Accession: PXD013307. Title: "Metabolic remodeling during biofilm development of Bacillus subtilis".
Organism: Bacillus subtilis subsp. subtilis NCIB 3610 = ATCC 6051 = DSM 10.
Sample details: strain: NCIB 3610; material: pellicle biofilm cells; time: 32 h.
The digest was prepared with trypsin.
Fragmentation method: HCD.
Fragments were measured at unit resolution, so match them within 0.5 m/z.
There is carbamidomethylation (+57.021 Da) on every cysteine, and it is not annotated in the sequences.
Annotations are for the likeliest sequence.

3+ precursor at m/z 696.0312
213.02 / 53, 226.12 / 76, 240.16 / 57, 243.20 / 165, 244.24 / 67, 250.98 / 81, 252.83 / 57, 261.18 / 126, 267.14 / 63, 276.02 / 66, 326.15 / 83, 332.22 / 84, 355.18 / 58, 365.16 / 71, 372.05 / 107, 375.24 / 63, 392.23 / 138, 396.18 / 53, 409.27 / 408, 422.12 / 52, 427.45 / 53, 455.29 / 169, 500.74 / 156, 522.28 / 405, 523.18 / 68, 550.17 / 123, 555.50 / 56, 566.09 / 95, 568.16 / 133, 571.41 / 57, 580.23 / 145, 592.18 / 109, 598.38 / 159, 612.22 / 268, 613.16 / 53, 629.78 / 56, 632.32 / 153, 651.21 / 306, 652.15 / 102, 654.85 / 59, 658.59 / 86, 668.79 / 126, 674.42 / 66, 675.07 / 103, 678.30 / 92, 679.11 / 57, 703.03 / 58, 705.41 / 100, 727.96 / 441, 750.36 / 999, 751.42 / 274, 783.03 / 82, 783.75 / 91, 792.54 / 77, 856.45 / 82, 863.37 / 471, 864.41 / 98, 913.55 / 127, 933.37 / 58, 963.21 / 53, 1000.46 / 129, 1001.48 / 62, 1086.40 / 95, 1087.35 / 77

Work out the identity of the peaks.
{"y3 +PHR": 409.27, "y4 +L": 522.28, "y5 +E": 651.21, "y5^2": 326.15, "y6 +V": 750.36, "y7 +I": 863.37, "y8 +H": 1000.46, "y8^2": 500.74, "y10^2 +EE": 629.78, "y12^2 +PV": 727.96, "y13^2 +E": 792.54, "y14^2 +K": 856.45, "y14^3": 571.41, "y15^2 +N": 913.55, "y16^3 +M(ox)": 658.59, "b2 +LM(ox)": 261.18, "b3 +N": 375.24, "b5 +KE": 632.32, "b6^2 +P": 365.16, "b9 +VEE": 1086.40, "b10^2 +H": 612.22, "b11^2 +I": 668.79, "b13^2 +VE": 783.03, "y3-17": 392.23, "b2-18 or b4-18^2": 243.20, "y4 M+1": 523.18, "y5 M+1": 652.15, "y6 M+1": 751.42, "y7 M+1": 864.41, "y8 M+1": 1001.48, "b9 M+1": 1087.35}

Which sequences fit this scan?
LM(ox)NKEPVEEHIVELPHR 0.99